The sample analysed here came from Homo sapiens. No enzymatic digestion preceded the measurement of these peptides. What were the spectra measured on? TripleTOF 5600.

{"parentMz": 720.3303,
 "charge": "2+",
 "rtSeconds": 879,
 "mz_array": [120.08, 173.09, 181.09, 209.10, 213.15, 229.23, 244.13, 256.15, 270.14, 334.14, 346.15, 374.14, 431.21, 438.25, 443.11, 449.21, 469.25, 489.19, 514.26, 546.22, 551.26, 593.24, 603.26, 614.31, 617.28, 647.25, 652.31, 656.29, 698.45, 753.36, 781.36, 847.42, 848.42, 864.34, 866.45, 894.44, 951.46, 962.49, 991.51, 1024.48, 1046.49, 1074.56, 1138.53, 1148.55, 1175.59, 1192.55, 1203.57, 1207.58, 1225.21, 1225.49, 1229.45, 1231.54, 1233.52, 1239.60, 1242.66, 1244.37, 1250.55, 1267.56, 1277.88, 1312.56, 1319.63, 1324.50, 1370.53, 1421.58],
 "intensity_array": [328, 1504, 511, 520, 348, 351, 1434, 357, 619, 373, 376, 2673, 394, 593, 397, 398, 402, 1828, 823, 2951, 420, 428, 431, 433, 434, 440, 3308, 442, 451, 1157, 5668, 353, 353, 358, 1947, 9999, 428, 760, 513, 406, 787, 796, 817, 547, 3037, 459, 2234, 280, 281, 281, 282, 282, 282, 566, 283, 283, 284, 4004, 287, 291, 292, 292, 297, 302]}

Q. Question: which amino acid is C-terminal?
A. Glycine (G).

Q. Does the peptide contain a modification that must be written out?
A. Modified: yes (cyclisation to pyroglutamate on the N-terminus and oxidation on M10).

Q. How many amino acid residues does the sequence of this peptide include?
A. A total of 13 residues.

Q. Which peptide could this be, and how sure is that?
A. [Gln->pyro-Glu]-QPRTADEIPM[Oxidation]EPG
ID confidence: 0.99
Runners-up: n/a

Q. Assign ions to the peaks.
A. 173.09 y2 | 546.22 y5 | 1231.54 y11 | 209.10 b2 | 652.31 b6 | 781.36 b7 | 894.44 b8 | 991.51 b9 | 1138.53 b10 | 1267.56 b11 | 656.29 y12-17(2+) | 449.21 b4-17 | 1203.57 b11-64 | 1250.55 b11-17 | 181.09 a2 | 753.36 a7 | 866.45 a8 | 374.14 PM[Oxidation]E internal

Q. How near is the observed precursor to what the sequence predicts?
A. m/z calculated: 720.3272. Resulting error: +4.3 ppm.